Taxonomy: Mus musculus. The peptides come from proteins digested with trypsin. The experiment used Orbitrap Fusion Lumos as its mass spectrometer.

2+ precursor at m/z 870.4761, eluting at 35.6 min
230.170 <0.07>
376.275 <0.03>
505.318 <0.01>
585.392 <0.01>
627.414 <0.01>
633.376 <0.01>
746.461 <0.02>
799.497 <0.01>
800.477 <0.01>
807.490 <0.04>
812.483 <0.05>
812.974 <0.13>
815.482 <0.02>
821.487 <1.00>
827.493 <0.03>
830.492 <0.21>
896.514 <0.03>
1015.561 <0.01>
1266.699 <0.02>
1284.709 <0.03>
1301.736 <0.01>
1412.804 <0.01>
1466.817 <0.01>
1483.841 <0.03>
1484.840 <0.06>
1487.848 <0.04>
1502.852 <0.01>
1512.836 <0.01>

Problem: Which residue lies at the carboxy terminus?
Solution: Lysine, i.e. K.

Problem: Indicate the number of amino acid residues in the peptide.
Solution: Length: 10 residues.

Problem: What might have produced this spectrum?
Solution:
1. [+229.1629]-LQRAES[+79.9663]LQEK[+229.1629] (99%)

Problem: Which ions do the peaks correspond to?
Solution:
230.170: tag ion
376.275: y1
505.318: y2
627.414: b3
633.376: y3
746.461: y4
799.497: a5
815.482: y5-H3PO4
821.487: parent-H3PO4++
827.493: b5
896.514: b6-H3PO4
1015.561: y7-H3PO4
1266.699: b9-H3PO4

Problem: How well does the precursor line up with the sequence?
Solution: Expected m/z 870.4765; deviation -0.5 ppm.

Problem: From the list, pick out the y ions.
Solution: y1, y2, y3 and y4.